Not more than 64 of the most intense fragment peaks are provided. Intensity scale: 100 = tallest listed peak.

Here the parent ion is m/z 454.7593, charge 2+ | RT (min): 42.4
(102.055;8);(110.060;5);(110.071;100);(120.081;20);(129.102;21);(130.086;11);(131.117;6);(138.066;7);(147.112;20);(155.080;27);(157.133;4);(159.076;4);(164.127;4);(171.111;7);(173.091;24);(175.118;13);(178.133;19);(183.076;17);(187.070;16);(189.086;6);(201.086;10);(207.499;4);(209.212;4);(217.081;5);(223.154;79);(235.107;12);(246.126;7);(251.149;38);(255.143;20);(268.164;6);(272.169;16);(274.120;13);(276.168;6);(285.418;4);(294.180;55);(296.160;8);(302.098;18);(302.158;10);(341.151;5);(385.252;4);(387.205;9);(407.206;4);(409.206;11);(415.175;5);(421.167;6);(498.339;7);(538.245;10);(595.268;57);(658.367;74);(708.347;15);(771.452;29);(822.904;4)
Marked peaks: 175.118 (y1) | 272.169 (y2) | 385.252 (y3) | 498.339 (y4) | 658.367 (y5) | 771.452 (y6) | 251.149 (b2) | 255.143 (y2-NH3) | 223.154 (a2) | 246.126 (int. IC(cam)-CO) | 274.120 (int. IC(cam)) | 387.205 (int. IC(cam)L) | 110.071 (H immonium)
Peptide candidates:
1) HIC(cam)LIPR (99%)
Calculated mass: 907.5062 Da | Bond coverage: 6 of 6 | Order not shown by the fragments: none

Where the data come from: Proteins were digested with trypsin. Mass spectrometer Q Exactive, fragmentation HCD.